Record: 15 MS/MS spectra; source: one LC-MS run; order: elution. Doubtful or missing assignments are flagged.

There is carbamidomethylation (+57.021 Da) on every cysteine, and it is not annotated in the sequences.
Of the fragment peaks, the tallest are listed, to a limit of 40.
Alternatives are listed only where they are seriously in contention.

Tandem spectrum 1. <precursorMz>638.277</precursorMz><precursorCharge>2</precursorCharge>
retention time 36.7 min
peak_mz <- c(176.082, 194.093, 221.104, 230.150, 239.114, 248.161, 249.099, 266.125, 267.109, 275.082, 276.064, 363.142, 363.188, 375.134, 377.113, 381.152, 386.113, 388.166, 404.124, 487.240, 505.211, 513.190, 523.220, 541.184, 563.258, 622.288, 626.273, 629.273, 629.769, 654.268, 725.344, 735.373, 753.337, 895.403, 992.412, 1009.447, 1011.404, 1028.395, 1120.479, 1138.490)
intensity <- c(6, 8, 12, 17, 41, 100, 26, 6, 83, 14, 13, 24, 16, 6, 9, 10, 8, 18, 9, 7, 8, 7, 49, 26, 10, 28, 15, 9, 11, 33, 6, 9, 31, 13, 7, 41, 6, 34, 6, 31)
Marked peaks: 230.150 [y2-H2O], 239.114 [a2], 248.161 [y2], 249.099 [b2-H2O], 267.109 [b2], 275.082 [int NC], 276.064 [int CD], 363.142 [b3-H2O], 363.188 [y3], 375.134 [int VCD], 377.113 [int CDT], 381.152 [b3], 386.113 [int ENC-H2O], 388.166 [int NCI], 404.124 [int ENC], 505.211 [y4-H2O], 513.190 [a4], 523.220 [y4], 541.184 [b4], 622.288 [y5], 626.273 [a5], 629.273 [precursor-H2O 2+], 629.769 [precursor-NH3 2+], 654.268 [b5], 725.344 [a6], 735.373 [y6], 753.337 [b6], 895.403 [y7], 992.412 [y8-NH3], 1009.447 [y8], 1028.395 [b8], 1120.479 [y9-H2O], 1138.490 [y9]
Putative IDs:
  HENCIVCDTK (prob. 99%)
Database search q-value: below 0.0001
Neutral mass: 1274.539 Da

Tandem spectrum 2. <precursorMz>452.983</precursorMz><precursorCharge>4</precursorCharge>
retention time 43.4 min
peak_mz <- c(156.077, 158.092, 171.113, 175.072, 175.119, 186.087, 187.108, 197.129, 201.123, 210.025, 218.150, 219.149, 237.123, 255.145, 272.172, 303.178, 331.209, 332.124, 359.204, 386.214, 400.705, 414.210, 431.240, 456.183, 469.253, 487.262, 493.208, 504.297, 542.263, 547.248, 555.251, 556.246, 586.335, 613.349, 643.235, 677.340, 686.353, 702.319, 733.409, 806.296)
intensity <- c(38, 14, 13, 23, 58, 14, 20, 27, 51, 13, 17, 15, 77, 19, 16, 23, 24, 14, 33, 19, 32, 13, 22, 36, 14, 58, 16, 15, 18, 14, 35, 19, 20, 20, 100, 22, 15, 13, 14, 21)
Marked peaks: 158.092 [y1-NH3], 175.119 [y1], 255.145 [y2-NH3], 272.172 [y2], 359.204 [y3], 469.253 [y4-H2O], 487.262 [y4], 586.335 [y5]
Putative IDs:
  NEHKPGNM[+15.9949]SVLVQSPR (prob. 90%)
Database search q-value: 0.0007
Neutral mass: 1807.903 Da

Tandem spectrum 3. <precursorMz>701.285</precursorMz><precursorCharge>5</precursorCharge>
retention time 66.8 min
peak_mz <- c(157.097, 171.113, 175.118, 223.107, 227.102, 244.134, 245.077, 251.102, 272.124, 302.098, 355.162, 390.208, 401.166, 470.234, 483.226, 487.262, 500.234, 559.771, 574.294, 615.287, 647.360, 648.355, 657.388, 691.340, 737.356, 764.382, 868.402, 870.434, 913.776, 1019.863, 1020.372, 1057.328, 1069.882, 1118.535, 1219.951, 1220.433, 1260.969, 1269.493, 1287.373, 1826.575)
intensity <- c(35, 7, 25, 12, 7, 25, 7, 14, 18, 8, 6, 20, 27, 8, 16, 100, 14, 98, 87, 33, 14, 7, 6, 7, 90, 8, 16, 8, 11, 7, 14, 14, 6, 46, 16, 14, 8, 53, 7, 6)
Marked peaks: 157.097 [b2], 175.118 [y1], 223.107 [int YS-CO], 244.134 [y4 2+], 245.077 [int DE], 251.102 [int YS], 272.124 [b3], 302.098 [int GDE], 390.208 [y3], 401.166 [b4], 470.234 [y4-NH3], 483.226 [y8 2+], 487.262 [y4], 500.234 [b5], 574.294 [y5], 737.356 [y6], 868.402 [y7], 1260.969 [b23-NH3 2+]
Putative IDs:
  VGDEVVIHCNQDDGDDEHCNGGDPMYSPSQR (prob. 90%)
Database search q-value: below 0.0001
Neutral mass: 3501.389 Da

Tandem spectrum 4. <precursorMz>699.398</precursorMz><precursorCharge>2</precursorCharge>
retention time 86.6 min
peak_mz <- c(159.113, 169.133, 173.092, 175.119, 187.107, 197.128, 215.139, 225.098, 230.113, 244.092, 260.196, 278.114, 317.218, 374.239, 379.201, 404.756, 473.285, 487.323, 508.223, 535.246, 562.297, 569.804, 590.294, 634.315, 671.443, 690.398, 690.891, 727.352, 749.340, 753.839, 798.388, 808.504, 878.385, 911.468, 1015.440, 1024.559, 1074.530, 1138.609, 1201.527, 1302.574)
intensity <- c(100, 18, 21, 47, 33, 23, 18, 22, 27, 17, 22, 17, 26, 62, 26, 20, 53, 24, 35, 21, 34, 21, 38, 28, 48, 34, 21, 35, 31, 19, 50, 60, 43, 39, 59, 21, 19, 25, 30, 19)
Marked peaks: 197.128 [a2], 260.196 [y2], 317.218 [y3], 374.239 [y4], 404.756 [y8 2+], 473.285 [y9 2+], 487.323 [y5], 562.297 [a5], 569.804 [b11 2+], 590.294 [b5], 671.443 [y7], 690.398 [precursor-H2O 2+], 690.891 [precursor-NH3 2+], 727.352 [b6], 798.388 [b7], 808.504 [y8], 911.468 [b8], 1024.559 [b9], 1138.609 [b11]
Putative IDs:
  [-17.0265]-QIIDHHALIGGLK (prob. 99%)
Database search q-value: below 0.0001
Neutral mass: 1396.781 Da
Looks chimeric with: SVYNEGFTWHEDVTSGDR, 3+, precursor 700.31. Ions: 175.119 [y1], 187.107 [b2], 535.246 [y5], 634.315 [y6], 749.340 [y7], 878.385 [y8], 1015.440 [y9], 1201.527 [y10], 1302.574 [y11]

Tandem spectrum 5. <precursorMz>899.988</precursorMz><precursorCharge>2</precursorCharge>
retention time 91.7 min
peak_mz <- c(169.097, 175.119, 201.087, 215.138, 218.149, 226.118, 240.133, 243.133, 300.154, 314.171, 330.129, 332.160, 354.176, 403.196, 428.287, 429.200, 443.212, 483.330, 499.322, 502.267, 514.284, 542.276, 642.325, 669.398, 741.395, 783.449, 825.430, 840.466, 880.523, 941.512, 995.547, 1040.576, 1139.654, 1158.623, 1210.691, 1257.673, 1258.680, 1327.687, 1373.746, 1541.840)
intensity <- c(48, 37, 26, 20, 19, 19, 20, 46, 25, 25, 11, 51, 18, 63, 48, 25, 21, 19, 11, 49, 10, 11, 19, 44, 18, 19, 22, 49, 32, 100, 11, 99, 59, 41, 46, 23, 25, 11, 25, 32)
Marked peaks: 169.097 [int PA], 175.119 [y1], 240.133 [b3-H2O], 332.160 [int PAY], 403.196 [int PAYA], 502.267 [int PAYAV], 642.325 [b7-H2O], 669.398 [y6], 741.395 [b8-H2O], 783.449 [y7], 840.466 [y8], 941.512 [y9], 1040.576 [y10], 1139.654 [y11], 1210.691 [y12], 1373.746 [y13], 1541.840 [y15]
Putative IDs:
  GTVPAYAVVTGNPGQVIR (prob. 90%)
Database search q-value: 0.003
Neutral mass: 1797.961 Da
Looks chimeric with: IEAEVVYDGPINAPIAK, 2+, precursor 899.98. Ions: 218.149 [y2], 243.133 [b2], 314.171 [b3], 428.287 [y4], 443.212 [b4], 499.322 [y5], 542.276 [b5], 880.523 [y9], 995.547 [y10], 1257.673 [y12]

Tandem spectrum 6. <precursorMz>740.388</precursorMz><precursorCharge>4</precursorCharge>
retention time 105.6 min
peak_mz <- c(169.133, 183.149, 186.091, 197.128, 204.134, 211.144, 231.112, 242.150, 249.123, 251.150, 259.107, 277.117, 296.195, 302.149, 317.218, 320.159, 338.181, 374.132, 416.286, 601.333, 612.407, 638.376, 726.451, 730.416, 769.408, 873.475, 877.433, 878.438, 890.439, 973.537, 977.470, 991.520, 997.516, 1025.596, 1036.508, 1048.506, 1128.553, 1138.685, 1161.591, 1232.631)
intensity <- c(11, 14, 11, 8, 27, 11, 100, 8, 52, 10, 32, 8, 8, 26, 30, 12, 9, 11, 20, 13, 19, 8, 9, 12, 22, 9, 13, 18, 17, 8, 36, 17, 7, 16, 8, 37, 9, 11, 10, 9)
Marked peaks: 204.134 [y2], 249.123 [a2], 259.107 [b2-H2O], 277.117 [b2], 296.195 [int PVV], 317.218 [y3], 338.181 [int TVH], 374.132 [b3-H2O], 416.286 [y4], 612.407 [y6], 638.376 [y12 2+], 726.451 [y7], 730.416 [y14 2+], 873.475 [y17 2+], 973.537 [y19 2+], 1025.596 [y10], 1138.685 [y11]
Putative IDs:
  EFDGNTVHLSLTANPSHLEAVNPVVLGK (prob. 90%)
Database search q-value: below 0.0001
Neutral mass: 2957.523 Da
Looks chimeric with: FTALASGEVDMLAR, 2+, precursor 740.88. Ions: 320.159 [b3], 890.439 [y8], 977.470 [y9], 1048.506 [y10], 1161.591 [y11], 1232.631 [y12]

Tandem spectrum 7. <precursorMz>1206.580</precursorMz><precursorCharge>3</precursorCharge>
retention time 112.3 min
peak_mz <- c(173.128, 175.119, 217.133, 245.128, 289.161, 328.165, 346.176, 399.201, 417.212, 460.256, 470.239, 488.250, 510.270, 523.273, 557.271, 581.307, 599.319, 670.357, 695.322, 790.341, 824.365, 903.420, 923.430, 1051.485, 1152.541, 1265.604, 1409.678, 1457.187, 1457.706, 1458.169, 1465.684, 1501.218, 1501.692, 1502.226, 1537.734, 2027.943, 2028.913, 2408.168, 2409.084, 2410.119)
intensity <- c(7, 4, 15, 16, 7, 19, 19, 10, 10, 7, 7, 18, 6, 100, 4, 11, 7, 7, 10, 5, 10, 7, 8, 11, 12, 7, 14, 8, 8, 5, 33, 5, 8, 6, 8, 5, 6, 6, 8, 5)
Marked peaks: 173.128 [a2], 175.119 [y1], 217.133 [int PF-CO], 245.128 [int PF], 289.161 [y2], 328.165 [int PFT-H2O], 346.176 [int PFT], 417.212 [int PFTA], 488.250 [int PFTAA], 523.273 [y4], 599.319 [b6-H2O], 670.357 [b7-H2O], 695.322 [y6], 824.365 [y7], 923.430 [y8], 1051.485 [y10], 1152.541 [y11], 1409.678 [y14], 1457.187 [y30-NH3 2+], 1465.684 [y30 2+], 1501.218 [y31 2+], 1537.734 [y15], 2027.943 [y20]
Putative IDs:
  SLPFTAAPGTEGYGGAISGFAQQGSLTGAVEGDPHNR (prob. 90%)
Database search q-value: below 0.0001
Neutral mass: 3616.718 Da

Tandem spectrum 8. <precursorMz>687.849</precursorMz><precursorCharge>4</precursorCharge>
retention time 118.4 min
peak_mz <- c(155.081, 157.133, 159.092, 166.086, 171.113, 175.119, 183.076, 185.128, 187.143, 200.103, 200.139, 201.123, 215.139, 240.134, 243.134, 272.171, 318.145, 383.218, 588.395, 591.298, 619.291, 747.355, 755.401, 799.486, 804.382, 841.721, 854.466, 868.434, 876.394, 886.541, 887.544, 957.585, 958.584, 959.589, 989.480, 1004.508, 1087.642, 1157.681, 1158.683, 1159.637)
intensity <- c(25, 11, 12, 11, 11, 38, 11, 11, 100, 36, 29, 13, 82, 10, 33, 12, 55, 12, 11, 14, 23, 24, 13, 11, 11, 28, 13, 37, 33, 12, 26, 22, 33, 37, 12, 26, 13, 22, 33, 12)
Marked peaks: 747.355 [y7], 755.401 [b7], 804.382 [y15 2+], 854.466 [b8], 876.394 [y8], 989.480 [y9]
Putative IDs:
  KIAQEANVSTVPGYMGLIEDADEAVK (prob. 60%)
  other (prob. 40%)
Neutral mass: 2747.367 Da

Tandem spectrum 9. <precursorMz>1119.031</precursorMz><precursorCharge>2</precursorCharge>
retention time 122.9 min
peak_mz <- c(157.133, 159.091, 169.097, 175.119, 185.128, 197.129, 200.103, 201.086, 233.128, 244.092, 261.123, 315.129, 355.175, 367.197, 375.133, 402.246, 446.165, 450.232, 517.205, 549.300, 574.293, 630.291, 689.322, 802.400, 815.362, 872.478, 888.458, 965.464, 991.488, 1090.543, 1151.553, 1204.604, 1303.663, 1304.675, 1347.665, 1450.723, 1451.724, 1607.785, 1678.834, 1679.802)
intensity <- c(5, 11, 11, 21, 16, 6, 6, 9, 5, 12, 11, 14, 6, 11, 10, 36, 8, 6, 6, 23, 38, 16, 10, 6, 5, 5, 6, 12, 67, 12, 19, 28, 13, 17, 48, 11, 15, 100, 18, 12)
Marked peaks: 157.133 [a2], 159.091 [imm(W)], 169.097 [int AP], 175.119 [y1], 185.128 [b2], 197.129 [int PV], 200.103 [int QA], 233.128 [int PY-CO], 244.092 [int DQ], 261.123 [int PY], 315.129 [int DQA], 375.133 [int MDQ], 402.246 [y4], 574.293 [y6], 630.291 [b6], 689.322 [y7], 802.400 [y8], 965.464 [y9], 1151.553 [y10], 1347.665 [y12], 1607.785 [y14], 1678.834 [y15]
Putative IDs:
  LAMDQAPYPVWYLDGDGGIR (prob. 90%)
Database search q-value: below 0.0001
Neutral mass: 2236.047 Da

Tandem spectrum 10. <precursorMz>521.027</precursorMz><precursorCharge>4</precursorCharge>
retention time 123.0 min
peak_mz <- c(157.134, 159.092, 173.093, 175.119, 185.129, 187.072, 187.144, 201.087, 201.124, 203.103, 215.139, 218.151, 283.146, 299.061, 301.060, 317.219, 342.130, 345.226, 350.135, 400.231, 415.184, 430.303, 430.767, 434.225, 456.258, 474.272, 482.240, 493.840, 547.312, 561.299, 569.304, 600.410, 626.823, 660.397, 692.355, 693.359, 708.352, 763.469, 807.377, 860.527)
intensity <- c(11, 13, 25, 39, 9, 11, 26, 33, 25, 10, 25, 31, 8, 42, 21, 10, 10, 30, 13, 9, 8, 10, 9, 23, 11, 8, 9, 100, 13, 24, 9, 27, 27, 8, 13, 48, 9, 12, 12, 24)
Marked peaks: 187.072 [b2], 317.219 [y3], 415.184 [b4], 430.303 [y4], 430.767 [y8 2+], 600.410 [y6], 763.469 [y7], 860.527 [y8]
Putative IDs:
  ADIDYALAEASTPYGIIGIK (prob. 90%)
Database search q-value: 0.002
Neutral mass: 2080.079 Da

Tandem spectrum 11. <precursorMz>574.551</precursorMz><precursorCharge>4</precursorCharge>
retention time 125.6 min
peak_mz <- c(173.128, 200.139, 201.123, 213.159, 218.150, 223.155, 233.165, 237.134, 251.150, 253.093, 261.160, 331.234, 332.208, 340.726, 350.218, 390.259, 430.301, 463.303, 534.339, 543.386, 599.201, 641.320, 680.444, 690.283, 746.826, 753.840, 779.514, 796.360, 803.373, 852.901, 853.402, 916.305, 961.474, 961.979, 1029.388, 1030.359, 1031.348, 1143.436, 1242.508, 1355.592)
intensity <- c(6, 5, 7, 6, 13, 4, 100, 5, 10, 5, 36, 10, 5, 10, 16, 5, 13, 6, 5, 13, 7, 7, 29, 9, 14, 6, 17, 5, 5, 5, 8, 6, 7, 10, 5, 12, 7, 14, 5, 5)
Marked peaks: 200.139 [y2-H2O], 201.123 [y2-NH3], 213.159 [int IV], 218.150 [y2], 223.155 [int HL-CO], 233.165 [a2], 237.134 [int VH], 251.150 [int HL], 253.093 [int DH], 261.160 [b2], 331.234 [y3], 340.726 [y6 2+], 350.218 [int IVH], 390.259 [y7 2+], 430.301 [y4], 463.303 [int IVHL], 543.386 [y5], 641.320 [y18 3+], 680.444 [y6], 779.514 [y7], 961.474 [y18 2+], 961.979 [y18 2+ iso1]
Putative IDs:
  IFISSGDHDMADNIVHLVLAK (prob. 90%)
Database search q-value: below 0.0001
Neutral mass: 2294.175 Da

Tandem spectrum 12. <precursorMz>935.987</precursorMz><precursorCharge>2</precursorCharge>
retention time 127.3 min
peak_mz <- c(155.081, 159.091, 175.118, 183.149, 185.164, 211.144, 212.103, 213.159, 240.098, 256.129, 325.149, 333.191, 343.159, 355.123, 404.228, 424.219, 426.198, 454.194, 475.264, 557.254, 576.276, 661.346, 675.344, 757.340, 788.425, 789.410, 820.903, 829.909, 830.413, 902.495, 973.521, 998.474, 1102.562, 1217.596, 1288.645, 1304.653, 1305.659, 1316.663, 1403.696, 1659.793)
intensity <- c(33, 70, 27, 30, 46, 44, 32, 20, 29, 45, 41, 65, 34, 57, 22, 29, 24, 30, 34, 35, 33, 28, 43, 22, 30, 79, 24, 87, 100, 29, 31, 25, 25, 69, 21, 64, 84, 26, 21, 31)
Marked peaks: 155.081 [int PG], 159.091 [imm(W)], 185.164 [a2], 213.159 [b2], 256.129 [int PGT], 333.191 [y2], 343.159 [int PGTS], 404.228 [y3], 475.264 [y4], 557.254 [int PGTSVD], 661.346 [y5], 789.410 [y7], 820.903 [y16-H2O 2+], 829.909 [y16 2+], 830.413 [y16 2+ iso1], 902.495 [y8], 973.521 [y9], 1102.562 [y10], 1217.596 [y11], 1316.663 [y12], 1403.696 [y13]
Putative IDs:
  IVPGTSVDEALGAWAAWK (prob. 99%)
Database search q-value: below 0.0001
Neutral mass: 1869.959 Da

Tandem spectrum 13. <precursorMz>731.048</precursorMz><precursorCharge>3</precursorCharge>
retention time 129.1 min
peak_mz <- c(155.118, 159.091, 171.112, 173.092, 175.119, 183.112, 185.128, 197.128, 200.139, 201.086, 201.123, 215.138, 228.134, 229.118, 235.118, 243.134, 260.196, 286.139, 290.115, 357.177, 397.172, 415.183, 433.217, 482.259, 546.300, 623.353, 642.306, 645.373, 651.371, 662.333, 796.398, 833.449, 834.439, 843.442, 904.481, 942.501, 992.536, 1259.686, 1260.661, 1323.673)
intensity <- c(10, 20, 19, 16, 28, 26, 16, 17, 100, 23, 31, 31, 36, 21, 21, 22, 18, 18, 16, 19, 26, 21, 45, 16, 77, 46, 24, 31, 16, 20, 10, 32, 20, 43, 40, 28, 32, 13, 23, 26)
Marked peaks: 200.139 [a2], 228.134 [b2], 260.196 [y2], 286.139 [int GLD], 357.177 [b3], 397.172 [b4-NH3], 415.183 [int EGLD], 642.306 [b6], 651.371 [y5], 662.333 [y12 2+], 992.536 [y9], 1323.673 [y12]
Putative IDs:
  NIEGLDILPSM[+15.9949]GANVYDILK (prob. 90%)
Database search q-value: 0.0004
Neutral mass: 2190.122 Da

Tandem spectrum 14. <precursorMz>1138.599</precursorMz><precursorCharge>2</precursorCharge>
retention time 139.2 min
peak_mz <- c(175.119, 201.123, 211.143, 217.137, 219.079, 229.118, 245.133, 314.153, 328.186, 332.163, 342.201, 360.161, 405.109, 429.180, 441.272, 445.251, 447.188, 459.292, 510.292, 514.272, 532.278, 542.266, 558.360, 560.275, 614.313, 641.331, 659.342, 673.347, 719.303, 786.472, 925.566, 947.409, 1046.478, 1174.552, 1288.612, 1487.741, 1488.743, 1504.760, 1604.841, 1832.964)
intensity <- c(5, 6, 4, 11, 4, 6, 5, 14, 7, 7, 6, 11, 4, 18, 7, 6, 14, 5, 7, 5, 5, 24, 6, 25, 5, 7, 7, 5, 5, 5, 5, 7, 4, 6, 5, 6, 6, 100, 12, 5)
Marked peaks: 201.123 [b2], 217.137 [int MI-CO], 219.079 [int SM], 229.118 [int ID], 245.133 [int MI], 314.153 [b3-H2O], 328.186 [int DLV], 332.163 [b3], 342.201 [int IDL], 360.161 [int MID], 441.272 [int IDLV], 445.251 [b4], 447.188 [int SMID], 459.292 [y4], 532.278 [a5], 542.266 [b5-H2O], 558.360 [y5], 560.275 [b5], 786.472 [y7], 1487.741 [y14-NH3], 1488.743 [y14-NH3 iso1], 1504.760 [y14]
Putative IDs:
  LSMIDLVPNGSTFDEVVQLAK (prob. 90%)
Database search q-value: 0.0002
Neutral mass: 2275.183 Da

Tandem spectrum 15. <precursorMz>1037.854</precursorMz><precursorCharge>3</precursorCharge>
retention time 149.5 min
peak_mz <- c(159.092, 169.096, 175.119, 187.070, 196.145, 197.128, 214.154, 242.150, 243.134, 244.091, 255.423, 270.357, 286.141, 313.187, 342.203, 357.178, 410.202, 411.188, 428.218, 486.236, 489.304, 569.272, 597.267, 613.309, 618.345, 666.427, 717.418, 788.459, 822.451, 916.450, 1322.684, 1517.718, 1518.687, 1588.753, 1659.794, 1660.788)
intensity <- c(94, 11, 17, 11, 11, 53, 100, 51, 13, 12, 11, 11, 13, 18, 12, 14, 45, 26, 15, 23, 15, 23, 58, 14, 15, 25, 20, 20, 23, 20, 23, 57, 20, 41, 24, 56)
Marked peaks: 159.092 [imm(W)], 214.154 [a2], 242.150 [b2], 243.134 [int IE], 286.141 [int DGL], 313.187 [b3], 342.203 [int IEV], 357.178 [int DGLA], 410.202 [b4-H2O], 411.188 [b4-NH3], 428.218 [b4], 486.236 [int IADW], 489.304 [y4], 597.267 [b5-NH3], 618.345 [y5], 717.418 [y6], 788.459 [y7], 822.451 [b7-H2O], 1322.684 [b12-NH3], 1517.718 [y14], 1588.753 [y15], 1659.794 [y16]
Putative IDs:
  QIADWIIEVVDGLAANGEDANEAVEDKVK (prob. 90%)
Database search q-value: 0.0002
Neutral mass: 3110.540 Da

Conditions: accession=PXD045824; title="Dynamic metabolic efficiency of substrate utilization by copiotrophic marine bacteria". Species listed for the study: Alteromonas macleodii and Ruegeria pomeroyi DSS-3. Proteolysis was carried out with trypsin. Spectra from Orbitrap Fusion.